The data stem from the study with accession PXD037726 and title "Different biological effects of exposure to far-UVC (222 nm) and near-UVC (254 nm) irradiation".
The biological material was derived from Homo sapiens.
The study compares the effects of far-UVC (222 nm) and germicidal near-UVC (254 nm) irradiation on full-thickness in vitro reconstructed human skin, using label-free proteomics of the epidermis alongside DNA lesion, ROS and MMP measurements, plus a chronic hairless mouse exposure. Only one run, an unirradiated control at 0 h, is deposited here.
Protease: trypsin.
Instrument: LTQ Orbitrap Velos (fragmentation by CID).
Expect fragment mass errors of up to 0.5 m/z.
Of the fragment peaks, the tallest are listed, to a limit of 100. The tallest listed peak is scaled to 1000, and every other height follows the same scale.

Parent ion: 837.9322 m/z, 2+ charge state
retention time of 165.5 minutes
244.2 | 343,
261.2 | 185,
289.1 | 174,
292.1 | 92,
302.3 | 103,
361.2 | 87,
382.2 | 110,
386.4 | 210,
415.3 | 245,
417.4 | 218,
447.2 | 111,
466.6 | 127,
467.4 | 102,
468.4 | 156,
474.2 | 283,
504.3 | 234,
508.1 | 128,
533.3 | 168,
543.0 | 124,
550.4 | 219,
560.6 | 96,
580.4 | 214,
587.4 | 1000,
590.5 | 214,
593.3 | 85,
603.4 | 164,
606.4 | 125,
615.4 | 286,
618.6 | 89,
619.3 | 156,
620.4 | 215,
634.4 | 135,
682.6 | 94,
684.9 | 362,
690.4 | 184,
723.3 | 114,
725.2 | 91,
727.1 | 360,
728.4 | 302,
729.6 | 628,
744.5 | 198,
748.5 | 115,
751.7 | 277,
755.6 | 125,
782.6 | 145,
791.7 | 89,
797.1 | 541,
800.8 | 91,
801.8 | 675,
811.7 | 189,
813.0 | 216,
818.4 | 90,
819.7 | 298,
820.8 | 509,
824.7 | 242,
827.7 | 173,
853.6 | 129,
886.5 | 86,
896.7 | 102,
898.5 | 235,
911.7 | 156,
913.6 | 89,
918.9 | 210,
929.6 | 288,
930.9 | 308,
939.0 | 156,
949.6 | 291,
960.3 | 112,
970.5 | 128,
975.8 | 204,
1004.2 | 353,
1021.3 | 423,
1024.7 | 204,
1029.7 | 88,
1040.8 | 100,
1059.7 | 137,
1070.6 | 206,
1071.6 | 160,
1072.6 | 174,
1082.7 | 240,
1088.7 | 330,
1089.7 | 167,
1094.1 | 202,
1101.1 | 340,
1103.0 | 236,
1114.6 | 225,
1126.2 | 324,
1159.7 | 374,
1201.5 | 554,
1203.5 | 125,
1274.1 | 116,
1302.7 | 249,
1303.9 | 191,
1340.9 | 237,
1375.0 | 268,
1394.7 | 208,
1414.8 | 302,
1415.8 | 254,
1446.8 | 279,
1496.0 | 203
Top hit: (ac)-MDWGTLQTILGGVNK, probability 99%
Monoisotopic mass: 1673.8447 Da
Precursor mass error: +3.1 ppm
Intensity explained: 28%
Protein match: Gap junction beta-2 protein (GJB2, P29033)
Position in protein: 1-15
Taxon: Homo sapiens
Fragment matches:
m/z 261.2: y2 or a2
m/z 289.1: b2
m/z 417.4: y4
m/z 447.2: a3
m/z 474.2: y5
m/z 504.3: a4
m/z 587.4: y6
m/z 615.4: b5-H2O
m/z 728.4: b6-H2O
m/z 751.7: y14++
m/z 801.8: y8
m/z 929.6: y9
m/z 1024.7: y10-H2O
m/z 1070.6: b9-H2O
m/z 1071.6: b9-H2O isotope
m/z 1088.7: b9
m/z 1089.7: b9 isotope
m/z 1201.5: b10
m/z 1414.8: b13
m/z 1415.8: b13 isotope